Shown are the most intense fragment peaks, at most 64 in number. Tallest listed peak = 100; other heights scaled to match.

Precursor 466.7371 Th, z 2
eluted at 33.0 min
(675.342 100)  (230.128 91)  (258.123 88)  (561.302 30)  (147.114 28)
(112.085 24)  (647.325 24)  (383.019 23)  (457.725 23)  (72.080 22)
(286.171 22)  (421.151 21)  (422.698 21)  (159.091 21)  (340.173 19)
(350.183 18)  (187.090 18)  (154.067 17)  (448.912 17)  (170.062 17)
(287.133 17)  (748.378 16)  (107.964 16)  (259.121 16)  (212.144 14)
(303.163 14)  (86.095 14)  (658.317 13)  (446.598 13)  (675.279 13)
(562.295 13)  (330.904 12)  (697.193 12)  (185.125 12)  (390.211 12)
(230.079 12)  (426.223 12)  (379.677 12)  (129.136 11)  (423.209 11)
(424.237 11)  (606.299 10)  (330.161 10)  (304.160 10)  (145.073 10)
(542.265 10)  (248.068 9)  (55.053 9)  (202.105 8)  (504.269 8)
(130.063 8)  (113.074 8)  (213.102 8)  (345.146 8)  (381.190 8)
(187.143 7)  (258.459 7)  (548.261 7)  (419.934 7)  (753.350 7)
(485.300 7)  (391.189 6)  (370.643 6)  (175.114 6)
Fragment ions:
304.160 y2
391.189 y3
504.269 y4
561.302 y5
675.342 y6
258.123 b2
542.265 b5
287.133 y2-NH3
658.317 y6-NH3
422.698 y7-NH3++
230.128 a2
457.725 precursor-H2O++
86.095 Imm-L/I
112.085 Imm-R-NH3
159.091 Imm-W
Candidates: {"AWNGLSER": "very likely, 90%"}
Modified residues: none
Formula: C40H61N13O13
Calculated monoisotopic mass: 931.4512 Da
Precursor error: +9.1 ppm
Cleavages seen: 5 of 7
Protein's organism: Haloferax mediterranei
Residues the ladder does not order: A1-W2, E7-R8

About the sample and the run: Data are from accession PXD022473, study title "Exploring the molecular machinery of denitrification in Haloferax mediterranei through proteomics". Source species: Haloferax mediterranei ATCC 33500. Sample details: strain: R-4 (ATCC 33500); material: membrane fraction (detergent micelles); genotype: wild type; treatment: anaerobic with 50 mM nitrate (denitrifying); time: 6 days anaerobic incubation; medium: 20% salt water with 0.5% yeast extract; extract: Triton X-100 solubilised membrane proteins; method: reversed-phase peptide LC, positive ESI QTOF, Auto MS/MS. Digestion of the proteins employed trypsin. Ion dissociation was performed by CID.